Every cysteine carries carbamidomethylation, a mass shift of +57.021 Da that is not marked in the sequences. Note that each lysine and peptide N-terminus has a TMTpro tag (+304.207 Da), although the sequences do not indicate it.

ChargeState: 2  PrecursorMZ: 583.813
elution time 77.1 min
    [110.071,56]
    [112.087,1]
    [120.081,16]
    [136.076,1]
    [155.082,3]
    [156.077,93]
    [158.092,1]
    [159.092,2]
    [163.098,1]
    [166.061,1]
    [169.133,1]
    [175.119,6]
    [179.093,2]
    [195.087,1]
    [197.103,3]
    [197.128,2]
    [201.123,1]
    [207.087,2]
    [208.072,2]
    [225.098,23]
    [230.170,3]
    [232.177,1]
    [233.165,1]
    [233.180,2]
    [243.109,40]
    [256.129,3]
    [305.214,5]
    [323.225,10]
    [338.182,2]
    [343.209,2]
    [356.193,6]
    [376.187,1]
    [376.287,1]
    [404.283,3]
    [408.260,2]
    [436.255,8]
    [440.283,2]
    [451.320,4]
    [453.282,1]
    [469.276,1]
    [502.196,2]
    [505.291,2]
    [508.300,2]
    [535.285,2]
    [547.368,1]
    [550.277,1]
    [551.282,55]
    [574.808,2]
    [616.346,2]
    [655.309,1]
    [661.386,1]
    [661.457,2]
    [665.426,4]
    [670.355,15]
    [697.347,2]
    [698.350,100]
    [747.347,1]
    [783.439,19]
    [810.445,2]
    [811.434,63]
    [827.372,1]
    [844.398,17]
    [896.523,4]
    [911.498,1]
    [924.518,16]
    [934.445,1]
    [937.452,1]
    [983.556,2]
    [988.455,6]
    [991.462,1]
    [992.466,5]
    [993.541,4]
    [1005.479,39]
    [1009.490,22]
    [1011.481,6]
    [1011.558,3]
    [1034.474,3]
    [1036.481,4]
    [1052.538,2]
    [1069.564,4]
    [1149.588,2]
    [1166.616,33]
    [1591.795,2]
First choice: MDFILSH
Probability: 99%
Molecular formula: C47[13C]7H84N10[15N]2O14S
Bond coverage: 6 of 6
Measured neutral mass: 1165.611 Da
Peptide ends: one end was not made by the enzyme
Stretches of unproven order: none
Assigned peaks: y1 156.077, y2 243.109, y3 356.193, y4 469.276, y5 616.346, b1 436.255, b2 551.282, b3 698.350, b4 811.434, b5 924.518, b6 1011.558, y2-H2O 225.098, y3-H2O 338.182, b6-H2O 993.541, a1 408.260, a3 670.355, a4 783.439, a5 896.523, a6 983.556, precursor-H2O++ 574.808, precursor 1166.616, internal-LS 201.123, internal-DFI 376.187, Imm-H 110.071, Imm-F 120.081, whole tag 305.214

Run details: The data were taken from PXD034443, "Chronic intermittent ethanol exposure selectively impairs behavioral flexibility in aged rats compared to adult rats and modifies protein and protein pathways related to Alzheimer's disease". The material is from Rattus norvegicus. Conditions of this sample: material: hippocampus; time: aged (70 weeks old at start); tmt mix: ethanol gavage and water gavage rats; fraction: 7. The digesting enzyme was trypsin. Data were collected on Q Exactive HF.